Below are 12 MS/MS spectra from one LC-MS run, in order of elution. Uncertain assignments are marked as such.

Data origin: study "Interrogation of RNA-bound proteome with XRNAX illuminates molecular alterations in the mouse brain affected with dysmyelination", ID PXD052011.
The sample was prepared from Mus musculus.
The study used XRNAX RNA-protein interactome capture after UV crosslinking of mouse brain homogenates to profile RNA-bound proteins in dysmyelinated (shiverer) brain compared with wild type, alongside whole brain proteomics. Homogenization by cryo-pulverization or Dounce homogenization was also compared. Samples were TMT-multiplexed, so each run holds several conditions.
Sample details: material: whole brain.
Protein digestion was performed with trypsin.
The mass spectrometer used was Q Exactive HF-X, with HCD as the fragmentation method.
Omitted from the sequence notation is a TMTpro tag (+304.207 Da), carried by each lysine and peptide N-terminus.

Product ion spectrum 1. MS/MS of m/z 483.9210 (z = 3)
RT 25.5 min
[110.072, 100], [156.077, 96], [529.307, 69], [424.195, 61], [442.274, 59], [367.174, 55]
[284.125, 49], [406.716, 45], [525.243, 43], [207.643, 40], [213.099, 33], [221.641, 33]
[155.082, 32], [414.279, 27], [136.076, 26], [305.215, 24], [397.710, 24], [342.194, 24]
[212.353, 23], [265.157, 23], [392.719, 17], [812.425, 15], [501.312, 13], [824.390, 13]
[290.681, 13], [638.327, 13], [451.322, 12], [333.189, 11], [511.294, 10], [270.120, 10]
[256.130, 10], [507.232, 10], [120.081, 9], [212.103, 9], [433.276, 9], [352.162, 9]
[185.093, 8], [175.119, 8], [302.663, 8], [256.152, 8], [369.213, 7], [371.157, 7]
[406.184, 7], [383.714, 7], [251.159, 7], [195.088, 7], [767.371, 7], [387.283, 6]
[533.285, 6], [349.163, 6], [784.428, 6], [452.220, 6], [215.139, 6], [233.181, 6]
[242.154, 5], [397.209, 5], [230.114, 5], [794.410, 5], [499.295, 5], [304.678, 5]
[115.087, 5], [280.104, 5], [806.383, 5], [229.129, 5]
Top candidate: HSPGEITGPGGH 99%
Mods: only the fixed ones
Calculated mass: 1448.7333 Da
Organism: Mus musculus
Precursor neutral mass: 1448.741 Da
Order taken from the database: none
Peak assignments: 156.077 is y1 | 213.099 is y2 | 270.120 is y3 | 367.174 is y4 | 424.195 is y5 | 525.243 is y6 | 638.327 is y7 | 767.371 is y8 | 824.390 is y9 | 442.274 is b1 | 221.641 is b1^2 | 529.307 is b2 | 265.157 is b2^2 | 342.194 is b4^2 | 812.425 is b5 | 406.716 is b5^2 | 195.088 is y2-18 | 349.163 is y4-18 | 507.232 is y6-18 | 806.383 is y9-18 | 452.220 is y10-18^2 | 511.294 is b2-18 | 256.152 is b2-18^2 | 304.678 is b3-18^2 | 333.189 is b4-18^2 | 794.410 is b5-18 | 397.710 is b5-18^2 | 533.285 is b8-18^2 | 414.279 is a1 | 501.312 is a2 | 784.428 is a5 | 155.082 is int(PG) | 185.093 is int(SP) | 212.103 is int(GPG) | 215.139 is int(IT) | 256.130 is int(TGP) | 284.125 is int(PGE) | 369.213 is int(ITGP) | 371.157 is int(SPGE) | 397.209 is int(PGEI) | 110.072 is Imm-H | 305.215 is intact tag

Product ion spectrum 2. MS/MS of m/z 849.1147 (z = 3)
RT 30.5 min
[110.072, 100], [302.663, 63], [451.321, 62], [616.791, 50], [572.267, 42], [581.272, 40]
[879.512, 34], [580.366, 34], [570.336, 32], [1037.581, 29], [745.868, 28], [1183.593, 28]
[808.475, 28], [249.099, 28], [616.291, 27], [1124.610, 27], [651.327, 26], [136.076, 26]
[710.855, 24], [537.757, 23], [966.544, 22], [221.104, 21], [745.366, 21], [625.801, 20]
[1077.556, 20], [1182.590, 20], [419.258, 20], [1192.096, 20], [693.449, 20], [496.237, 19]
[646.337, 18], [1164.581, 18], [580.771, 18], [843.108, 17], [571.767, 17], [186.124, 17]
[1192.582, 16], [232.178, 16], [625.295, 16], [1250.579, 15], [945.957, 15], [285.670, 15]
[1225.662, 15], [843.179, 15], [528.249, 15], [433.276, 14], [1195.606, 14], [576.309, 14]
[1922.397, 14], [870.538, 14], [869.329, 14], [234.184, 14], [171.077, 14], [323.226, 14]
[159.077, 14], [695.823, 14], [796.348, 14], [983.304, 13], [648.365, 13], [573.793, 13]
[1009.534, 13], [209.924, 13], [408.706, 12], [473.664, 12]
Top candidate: NTQGTTTSSHTSASADIEK picked at isotope +1 99%
Mods: only the fixed ones
Calculated mass: 2543.2960 Da
Organism: Mus musculus
Precursor neutral mass: 2544.322 Da (M+1 peak)
Order taken from the database: T2-Q3, G4-S9
Peak assignments: 451.321 is y1 | 580.366 is y2 | 693.449 is y3 | 808.475 is y4 | 879.512 is y5 | 966.544 is y6 | 1037.581 is y7 | 1124.610 is y8 | 1225.662 is y9 | 419.258 is b1 | 648.365 is b3 | 1182.590 is b9 | 710.855 is b11^2 | 1077.556 is b8-18 | 1164.581 is b9-18 | 651.327 is b10-18^2 | 745.366 is b12-18^2 | 110.072 is Imm-H | 745.868 is b12-18^2 iso1 | 1183.593 is b9 iso1

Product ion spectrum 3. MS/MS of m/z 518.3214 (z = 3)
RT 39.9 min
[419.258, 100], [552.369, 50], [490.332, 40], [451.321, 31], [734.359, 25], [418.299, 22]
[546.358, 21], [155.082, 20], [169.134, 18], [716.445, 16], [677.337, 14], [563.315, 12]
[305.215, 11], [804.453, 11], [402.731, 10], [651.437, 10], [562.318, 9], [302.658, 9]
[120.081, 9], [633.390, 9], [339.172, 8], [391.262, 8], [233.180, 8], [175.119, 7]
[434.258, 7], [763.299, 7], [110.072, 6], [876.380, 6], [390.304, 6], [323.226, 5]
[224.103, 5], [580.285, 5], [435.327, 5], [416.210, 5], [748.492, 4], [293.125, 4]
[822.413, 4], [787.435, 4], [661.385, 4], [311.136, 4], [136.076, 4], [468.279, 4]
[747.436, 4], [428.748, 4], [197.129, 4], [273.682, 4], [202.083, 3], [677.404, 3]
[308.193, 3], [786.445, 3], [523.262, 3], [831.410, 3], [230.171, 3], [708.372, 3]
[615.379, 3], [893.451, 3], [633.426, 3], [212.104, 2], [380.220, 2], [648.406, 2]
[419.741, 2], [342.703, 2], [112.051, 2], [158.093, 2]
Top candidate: LQSNGPVTK picked at isotope +1 99%
Mods: only the fixed ones
Calculated mass: 1550.9277 Da
Organism: Mus musculus
Precursor neutral mass: 1551.942 Da (M+1 peak)
Order taken from the database: none
Peak assignments: 451.321 is y1 | 552.369 is y2 | 651.437 is y3 | 748.492 is y4 | 418.299 is b1 | 546.358 is b2 | 633.390 is b3 | 747.436 is b4 | 804.453 is b5 | 633.426 is y3-18 | 615.379 is b3-18 | 786.445 is b5-18 | 787.435 is b5-17 | 390.304 is a1 | 305.215 is intact tag

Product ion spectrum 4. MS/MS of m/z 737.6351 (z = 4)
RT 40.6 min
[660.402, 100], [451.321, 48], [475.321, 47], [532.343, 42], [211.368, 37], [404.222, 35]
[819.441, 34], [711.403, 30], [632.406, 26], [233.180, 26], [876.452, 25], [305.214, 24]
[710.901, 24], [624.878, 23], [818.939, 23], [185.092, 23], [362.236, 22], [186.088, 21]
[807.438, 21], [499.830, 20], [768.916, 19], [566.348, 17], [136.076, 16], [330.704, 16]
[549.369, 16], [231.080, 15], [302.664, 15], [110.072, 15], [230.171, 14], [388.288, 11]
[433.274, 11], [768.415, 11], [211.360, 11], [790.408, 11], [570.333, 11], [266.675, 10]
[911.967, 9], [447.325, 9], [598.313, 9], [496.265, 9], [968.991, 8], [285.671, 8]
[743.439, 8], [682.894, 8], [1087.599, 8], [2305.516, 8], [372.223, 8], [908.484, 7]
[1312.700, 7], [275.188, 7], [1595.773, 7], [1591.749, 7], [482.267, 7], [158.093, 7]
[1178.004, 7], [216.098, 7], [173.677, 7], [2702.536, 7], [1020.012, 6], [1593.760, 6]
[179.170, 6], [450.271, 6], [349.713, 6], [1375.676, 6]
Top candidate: GLGQM(ox)TTNADTDGDSYKDK picked at isotope +2 95%
Mods: oxidation on M5
Calculated mass: 2944.4906 Da
Organism: Mus musculus
Precursor neutral mass: 2946.511 Da (M+2 peak)
Order taken from the database: G13-D14, S15-Y16
Peak assignments: 451.321 is y1 | 566.348 is y2 | 499.830 is y3^2 | 624.878 is y5^2 | 710.901 is y7^2 | 768.415 is y8^2 | 818.939 is y9^2 | 876.452 is y10^2 | 911.967 is y11^2 | 968.991 is y12^2 | 362.236 is b1 | 475.321 is b2 | 532.343 is b3 | 660.402 is b4 | 807.438 is b5 | 908.484 is b6 | 743.439 is b5-64 | 790.408 is b5-17 | 447.325 is a2 | 632.406 is a4 | 158.093 is int(GQ-28) | 186.088 is int(GQ) | 216.098 is int(TN) | 711.403 is int(YKD) | 136.076 is Imm-Y | 305.214 is intact tag | 768.916 is y8^2 iso1 | 819.441 is y9^2 iso1

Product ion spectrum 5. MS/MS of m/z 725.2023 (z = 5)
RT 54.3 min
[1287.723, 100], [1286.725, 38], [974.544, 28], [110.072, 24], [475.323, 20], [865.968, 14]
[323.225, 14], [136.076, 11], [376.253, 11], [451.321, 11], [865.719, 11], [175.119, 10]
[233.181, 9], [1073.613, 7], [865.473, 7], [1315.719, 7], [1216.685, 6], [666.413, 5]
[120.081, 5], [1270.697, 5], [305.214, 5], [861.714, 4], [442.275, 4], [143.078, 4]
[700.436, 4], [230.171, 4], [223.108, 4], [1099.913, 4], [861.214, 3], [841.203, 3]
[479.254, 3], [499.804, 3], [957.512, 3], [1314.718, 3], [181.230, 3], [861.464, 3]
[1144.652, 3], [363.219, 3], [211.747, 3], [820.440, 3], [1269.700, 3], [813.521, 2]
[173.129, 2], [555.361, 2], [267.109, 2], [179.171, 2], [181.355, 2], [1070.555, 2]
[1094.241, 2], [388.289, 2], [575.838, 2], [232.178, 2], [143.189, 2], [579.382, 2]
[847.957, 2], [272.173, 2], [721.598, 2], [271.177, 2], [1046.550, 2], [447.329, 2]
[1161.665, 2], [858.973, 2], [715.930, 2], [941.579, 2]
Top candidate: AVPQLQGYLRSQFSLTN(deam)GM(ox)YPHKLVF picked at isotope +2 70%; alternatively AVPQLQGYLRSQFSLTNGM(ox)YPHKLVF picked at isotope +3 10%
A deamidated peptide is hard to tell from a heavier isotope of the unmodified one.
Precursor neutral mass: 3620.975 Da (M+2 peak)
Peak assignments for the leading candidate: 820.440 is y18^3 | 376.253 is b1 | 475.323 is b2 | 700.436 is b4 | 813.521 is b5 | 941.579 is b6 | 1161.665 is b8 | 715.930 is b10^2 | 447.329 is a2 | 110.072 is Imm-H | 120.081 is Imm-F | 136.076 is Imm-Y | 305.214 is intact tag

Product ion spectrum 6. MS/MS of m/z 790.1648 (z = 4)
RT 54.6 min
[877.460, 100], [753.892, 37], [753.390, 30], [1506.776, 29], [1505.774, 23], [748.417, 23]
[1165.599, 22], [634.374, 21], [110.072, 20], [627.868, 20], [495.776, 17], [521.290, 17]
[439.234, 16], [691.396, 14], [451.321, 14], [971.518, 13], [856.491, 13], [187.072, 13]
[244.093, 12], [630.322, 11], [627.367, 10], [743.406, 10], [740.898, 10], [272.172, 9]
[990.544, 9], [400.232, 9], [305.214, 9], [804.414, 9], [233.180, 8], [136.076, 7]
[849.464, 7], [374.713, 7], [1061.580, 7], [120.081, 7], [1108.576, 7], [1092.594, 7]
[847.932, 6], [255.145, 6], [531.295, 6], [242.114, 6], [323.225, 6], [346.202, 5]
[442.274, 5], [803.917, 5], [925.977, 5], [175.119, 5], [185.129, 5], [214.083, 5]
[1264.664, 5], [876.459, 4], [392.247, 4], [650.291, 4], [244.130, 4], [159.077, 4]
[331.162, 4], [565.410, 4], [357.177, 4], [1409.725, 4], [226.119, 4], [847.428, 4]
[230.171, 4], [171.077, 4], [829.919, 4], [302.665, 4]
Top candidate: SEIGGELAASSGVSTPGSVGHDIITEQPR picked at isotope +2 99%
Mods: only the fixed ones
Calculated mass: 3154.6067 Da
Organism: Mus musculus
Precursor neutral mass: 3156.630 Da (M+2 peak)
Order taken from the database: A9-V13, P16-S18, T25-E26
Peak assignments: 175.119 is y1 | 272.172 is y2 | 400.232 is y3 | 630.322 is y5 | 743.406 is y6 | 856.491 is y7 | 971.518 is y8 | 1108.576 is y9 | 1165.599 is y10 | 1264.664 is y11 | 1505.774 is y14 | 753.390 is y14^2 | 803.917 is y15^2 | 847.428 is y16^2 | 392.247 is b1 | 521.290 is b2 | 634.374 is b3 | 691.396 is b4 | 748.417 is b5 | 877.460 is b6 | 990.544 is b7 | 1061.580 is b8 | 255.145 is y2-17 | 849.464 is a6 | 159.077 is int(AS) | 185.129 is int(LA) | 187.072 is int(GE) | 226.119 is int(QP) | 242.114 is int(PGS) | 244.093 is int(GGE) | 244.130 is int(SGV) | 331.162 is int(SSGV) | 357.177 is int(EIGG) | 110.072 is Imm-H | 305.214 is intact tag | 753.892 is y14^2 iso1 | 804.414 is y15^2 iso1 | 847.932 is y16^2 iso1 | 1506.776 is y14 iso1

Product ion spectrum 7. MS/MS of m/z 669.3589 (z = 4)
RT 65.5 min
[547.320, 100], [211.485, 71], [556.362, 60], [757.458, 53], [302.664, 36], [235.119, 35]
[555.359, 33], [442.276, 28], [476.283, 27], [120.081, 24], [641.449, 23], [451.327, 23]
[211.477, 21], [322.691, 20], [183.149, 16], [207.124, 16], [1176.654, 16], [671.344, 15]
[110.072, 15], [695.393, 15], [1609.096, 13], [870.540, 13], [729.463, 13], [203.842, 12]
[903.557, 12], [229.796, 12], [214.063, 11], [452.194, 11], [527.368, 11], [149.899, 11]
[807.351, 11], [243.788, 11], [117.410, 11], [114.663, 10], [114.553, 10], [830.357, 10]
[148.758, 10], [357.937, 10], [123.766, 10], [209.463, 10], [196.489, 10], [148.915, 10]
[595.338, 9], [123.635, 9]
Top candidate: NGAPIIMSFPHFYQADEK picked at isotope +1 90%
Mods: only the fixed ones
Calculated mass: 2672.3918 Da
Organism: Mus musculus
Precursor neutral mass: 2673.406 Da (M+1 peak)
Order taken from the database: N1-G2, P4-I5, M7-P10, H11-A15, D16-E17
Peak assignments: 451.327 is y1 | 695.393 is y3 | 671.344 is y8^2 | 476.283 is b2 | 547.320 is b3 | 757.458 is b5 | 870.540 is b6 | 729.463 is a5 | 110.072 is Imm-H | 120.081 is Imm-F

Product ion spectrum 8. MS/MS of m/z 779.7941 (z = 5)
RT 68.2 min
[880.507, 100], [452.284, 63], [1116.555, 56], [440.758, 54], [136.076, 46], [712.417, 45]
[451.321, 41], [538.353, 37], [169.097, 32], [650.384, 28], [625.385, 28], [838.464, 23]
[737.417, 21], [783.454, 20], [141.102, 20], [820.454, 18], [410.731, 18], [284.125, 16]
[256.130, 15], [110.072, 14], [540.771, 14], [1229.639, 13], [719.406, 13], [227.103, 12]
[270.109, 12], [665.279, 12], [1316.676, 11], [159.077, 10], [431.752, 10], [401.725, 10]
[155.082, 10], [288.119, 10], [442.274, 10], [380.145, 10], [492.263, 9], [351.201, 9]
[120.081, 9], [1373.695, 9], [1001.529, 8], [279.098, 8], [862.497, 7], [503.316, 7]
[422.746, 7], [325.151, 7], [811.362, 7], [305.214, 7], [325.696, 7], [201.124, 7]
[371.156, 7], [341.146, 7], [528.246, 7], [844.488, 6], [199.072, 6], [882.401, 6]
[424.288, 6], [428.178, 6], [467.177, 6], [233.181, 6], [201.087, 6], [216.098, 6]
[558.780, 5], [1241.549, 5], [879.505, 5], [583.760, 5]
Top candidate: FPTSTYDLSGPEGPGPFEASQSAESAVPASSSK picked at isotope +1 90%
Mods: only the fixed ones
Calculated mass: 3892.9140 Da
Organism: Mus musculus
Precursor neutral mass: 3893.934 Da (M+1 peak)
Order taken from the database: P2-T3, P11-V27
Peak assignments: 451.321 is y1 | 538.353 is y2 | 625.385 is y3 | 712.417 is y4 | 783.454 is y5 | 880.507 is y6 | 440.758 is y6^2 | 452.284 is b1 | 650.384 is b3 | 737.417 is b4 | 838.464 is b5 | 1001.529 is b6 | 1116.555 is b7 | 1229.639 is b8 | 1316.676 is b9 | 1373.695 is b10 | 862.497 is y6-18 | 431.752 is y6-18^2 | 719.406 is b4-18 | 820.454 is b5-18 | 424.288 is a1 | 141.102 is int(PA-28) | 155.082 is int(GP) | 159.077 is int(AS) | 169.097 is int(PA) | 201.087 is int(EA) | 201.124 is int(LS) | 216.098 is int(SQ) | 227.103 is int(PE) | 256.130 is int(PAS) | 270.109 is int(EAS-18) | 279.098 is int(YD) | 284.125 is int(GPE) | 288.119 is int(EAS) | 341.146 is int(GPEG) | 371.156 is int(SGPE) | 380.145 is int(TYD) | 467.177 is int(STYD) | 528.246 is int(PGPFE) | 665.279 is int(PTSTYD) | 120.081 is Imm-F | 136.076 is Imm-Y | 305.214 is intact tag

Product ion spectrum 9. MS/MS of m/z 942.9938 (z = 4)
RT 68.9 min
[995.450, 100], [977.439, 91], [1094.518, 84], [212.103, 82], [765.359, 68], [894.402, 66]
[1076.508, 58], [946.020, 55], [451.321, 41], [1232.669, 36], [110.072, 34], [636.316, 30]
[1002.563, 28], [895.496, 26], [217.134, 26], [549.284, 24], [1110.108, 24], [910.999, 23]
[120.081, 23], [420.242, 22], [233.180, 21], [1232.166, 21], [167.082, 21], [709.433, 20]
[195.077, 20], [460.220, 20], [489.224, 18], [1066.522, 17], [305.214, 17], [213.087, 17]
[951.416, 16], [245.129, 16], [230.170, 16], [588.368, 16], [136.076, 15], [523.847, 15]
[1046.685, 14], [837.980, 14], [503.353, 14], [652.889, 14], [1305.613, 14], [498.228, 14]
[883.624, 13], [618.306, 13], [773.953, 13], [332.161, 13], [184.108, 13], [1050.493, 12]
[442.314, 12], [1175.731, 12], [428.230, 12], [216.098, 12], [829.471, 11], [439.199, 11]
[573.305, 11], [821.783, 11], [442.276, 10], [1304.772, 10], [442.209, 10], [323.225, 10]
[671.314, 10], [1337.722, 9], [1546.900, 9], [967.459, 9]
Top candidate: DESEETVPNPFSQLTDQELEEYKK picked at isotope +1 99%
Mods: only the fixed ones
Calculated mass: 3766.9247 Da
Organism: Mus musculus
Precursor neutral mass: 3767.946 Da (M+1 peak)
Order taken from the database: P8-N9, P10-F11, S12-Q13
Peak assignments: 451.321 is y1 | 883.624 is y2 | 442.314 is y2^2 | 1046.685 is y3 | 523.847 is y3^2 | 1175.731 is y4 | 588.368 is y4^2 | 1304.772 is y5 | 652.889 is y5^2 | 709.433 is y6^2 | 1546.900 is y7 | 773.953 is y7^2 | 837.980 is y8^2 | 895.496 is y9^2 | 946.020 is y10^2 | 1002.563 is y11^2 | 1110.108 is y13^2 | 1232.166 is y15^2 | 821.783 is y15^3 | 1337.722 is y17^2 | 420.242 is b1 | 549.284 is b2 | 636.316 is b3 | 765.359 is b4 | 894.402 is b5 | 995.450 is b6 | 1094.518 is b7 | 1305.613 is b9 | 829.471 is y8-17^2 | 618.306 is b3-18 | 977.439 is b6-18 | 1076.508 is b7-18 | 967.459 is a6 | 1066.522 is a7 | 184.108 is int(PN-28) | 212.103 is int(PN) | 216.098 is int(SQ) | 217.134 is int(PF-28) | 245.129 is int(PF) | 332.161 is int(PFS) | 460.220 is int(PFSQ) | 573.305 is int(PFSQL) | 671.314 is int(PNPFSQ) | 120.081 is Imm-F | 136.076 is Imm-Y | 305.214 is intact tag | 1232.669 is y15^2 iso1

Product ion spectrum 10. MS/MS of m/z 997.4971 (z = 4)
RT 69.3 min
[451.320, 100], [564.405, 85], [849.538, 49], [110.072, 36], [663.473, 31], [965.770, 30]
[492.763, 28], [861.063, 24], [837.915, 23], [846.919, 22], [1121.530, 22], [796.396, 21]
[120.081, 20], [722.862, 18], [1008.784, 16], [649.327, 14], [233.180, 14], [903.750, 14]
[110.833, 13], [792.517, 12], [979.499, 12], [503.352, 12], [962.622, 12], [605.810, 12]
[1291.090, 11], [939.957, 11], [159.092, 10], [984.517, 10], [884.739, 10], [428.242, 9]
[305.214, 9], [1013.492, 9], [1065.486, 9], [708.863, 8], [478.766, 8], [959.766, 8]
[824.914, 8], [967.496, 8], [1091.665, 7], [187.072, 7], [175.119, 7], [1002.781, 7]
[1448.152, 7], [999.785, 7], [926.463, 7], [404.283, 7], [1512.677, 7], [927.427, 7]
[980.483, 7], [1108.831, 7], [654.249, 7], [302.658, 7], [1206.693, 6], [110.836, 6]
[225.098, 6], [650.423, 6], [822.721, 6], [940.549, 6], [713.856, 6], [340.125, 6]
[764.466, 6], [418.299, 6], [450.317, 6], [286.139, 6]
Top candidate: RQHEEPESFFTWFTDHSDAGADELGEVIK picked at isotope +1 99%
Mods: only the fixed ones
Calculated mass: 3984.9416 Da
Organism: Mus musculus
Precursor neutral mass: 3985.959 Da (M+1 peak)
Order taken from the database: R1-E4, P6-E7, T14-D15, H16-S17
Peak assignments: 451.320 is y1 | 564.405 is y2 | 663.473 is y3 | 792.517 is y4 | 849.538 is y5 | 962.622 is y6 | 1091.665 is y7 | 1206.693 is y8 | 428.242 is b4^2 | 984.517 is b5 | 492.763 is b5^2 | 605.810 is b7^2 | 649.327 is b8^2 | 722.862 is b9^2 | 796.396 is b10^2 | 846.919 is b11^2 | 939.957 is b12^2 | 1013.492 is b13^2 | 1121.530 is b15^2 | 822.721 is b17^3 | 1291.090 is b18^2 | 861.063 is b18^3 | 884.739 is b19^3 | 903.750 is b20^3 | 927.427 is b21^3 | 1448.152 is b22^2 | 965.770 is b22^3 | 1512.677 is b23^2 | 1008.784 is b23^3 | 1065.486 is b25^3 | 967.496 is b5-17 | 713.856 is b9-18^2 | 837.915 is b11-18^2 | 187.072 is int(DA) | 225.098 is int(HS) | 286.139 is int(GEV) | 340.125 is int(DHS) | 110.072 is Imm-H | 120.081 is Imm-F | 159.092 is Imm-W | 305.214 is intact tag

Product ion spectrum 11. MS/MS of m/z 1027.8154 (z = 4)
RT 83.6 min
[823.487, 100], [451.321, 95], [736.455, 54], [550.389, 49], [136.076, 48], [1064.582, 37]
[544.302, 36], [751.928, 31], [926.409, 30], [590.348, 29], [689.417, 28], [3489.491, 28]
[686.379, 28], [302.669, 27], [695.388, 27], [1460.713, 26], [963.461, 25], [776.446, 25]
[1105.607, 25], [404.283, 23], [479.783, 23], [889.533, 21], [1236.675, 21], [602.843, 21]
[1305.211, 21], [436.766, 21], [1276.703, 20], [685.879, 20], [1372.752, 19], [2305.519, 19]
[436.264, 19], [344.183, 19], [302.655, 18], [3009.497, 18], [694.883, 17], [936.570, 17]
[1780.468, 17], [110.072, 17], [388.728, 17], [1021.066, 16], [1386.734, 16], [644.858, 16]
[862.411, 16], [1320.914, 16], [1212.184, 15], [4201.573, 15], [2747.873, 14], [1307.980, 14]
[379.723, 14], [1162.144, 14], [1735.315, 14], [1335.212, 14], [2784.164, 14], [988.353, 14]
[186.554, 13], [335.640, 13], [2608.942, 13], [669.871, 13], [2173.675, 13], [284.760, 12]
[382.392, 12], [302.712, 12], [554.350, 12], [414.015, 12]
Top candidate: VADVSISEVTTLLGN(deam)VHSPVVEGYVGENISGEVK picked at isotope +1 90%
Mods: deamidation on N15
Calculated mass: 4106.1920 Da
Organism: Mus musculus
Precursor neutral mass: 4107.232 Da (M+1 peak)
Order taken from the database: A2-D3, S7-E8, V9-H17, P19-V21, G26-N28, G31-E32
Peak assignments: 451.321 is y1 | 550.389 is y2 | 736.455 is y4 | 823.487 is y5 | 936.570 is y6 | 1236.675 is y9 | 404.283 is b1 | 590.348 is b3 | 689.417 is b4 | 776.446 is b5 | 889.533 is b6 | 1105.607 is b8 | 1021.066 is b17^2 | 1064.582 is b18^2 | 1212.184 is b21^2 | 1276.703 is b22^2 | 1305.211 is b23^2 | 1386.734 is b24^2 | 110.072 is Imm-H | 136.076 is Imm-Y

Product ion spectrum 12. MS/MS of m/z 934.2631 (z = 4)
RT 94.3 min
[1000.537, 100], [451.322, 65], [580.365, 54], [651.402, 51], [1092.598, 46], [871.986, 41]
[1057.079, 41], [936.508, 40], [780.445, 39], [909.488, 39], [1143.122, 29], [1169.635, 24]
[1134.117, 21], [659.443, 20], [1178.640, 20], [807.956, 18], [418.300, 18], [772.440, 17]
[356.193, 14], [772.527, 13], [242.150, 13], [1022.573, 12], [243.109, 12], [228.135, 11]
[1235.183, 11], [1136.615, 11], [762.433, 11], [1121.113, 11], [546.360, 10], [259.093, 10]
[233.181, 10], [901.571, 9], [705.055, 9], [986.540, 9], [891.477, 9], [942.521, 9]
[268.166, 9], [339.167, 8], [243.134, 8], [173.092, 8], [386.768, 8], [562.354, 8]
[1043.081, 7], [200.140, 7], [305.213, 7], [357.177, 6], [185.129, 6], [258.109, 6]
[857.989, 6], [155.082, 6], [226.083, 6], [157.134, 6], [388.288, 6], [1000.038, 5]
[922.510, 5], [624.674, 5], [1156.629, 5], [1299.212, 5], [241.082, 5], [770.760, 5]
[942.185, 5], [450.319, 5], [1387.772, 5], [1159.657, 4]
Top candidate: IQLLEEELDRAQEQLATALQNLEEAEK picked at isotope +1 98%
Mods: only the fixed ones
Calculated mass: 3732.0078 Da
Organism: Mus musculus
Precursor neutral mass: 3733.023 Da (M+1 peak)
Order taken from the database: L8-D9
Peak assignments: 451.322 is y1 | 580.365 is y2 | 651.402 is y3 | 780.445 is y4 | 909.488 is y5 | 1022.573 is y6 | 1136.615 is y7 | 418.300 is b1 | 546.360 is b2 | 659.443 is b3 | 772.527 is b4 | 901.571 is b5 | 1159.657 is b7 | 1387.772 is b9 | 772.440 is b10^2 | 807.956 is b11^2 | 871.986 is b12^2 | 936.508 is b13^2 | 1000.537 is b14^2 | 1057.079 is b15^2 | 1092.598 is b16^2 | 1143.122 is b17^2 | 1178.640 is b18^2 | 1235.183 is b19^2 | 1299.212 is b20^2 | 562.354 is y2-18 | 762.433 is y4-18 | 891.477 is y5-18 | 922.510 is y14-18^2 | 1134.117 is b17-18^2 | 1169.635 is b18-18^2 | 155.082 is int(AT-18) | 157.134 is int(LA-28) | 173.092 is int(AT) | 185.129 is int(LA) | 200.140 is int(NL-28) | 228.135 is int(NL) | 241.082 is int(EE-18) | 242.150 is int(QL) | 243.109 is int(QN) | 243.134 is int(LE) | 258.109 is int(QE) | 259.093 is int(EE) | 339.167 is int(NLE-18) | 356.193 is int(LQN) | 357.177 is int(NLE) | 305.213 is intact tag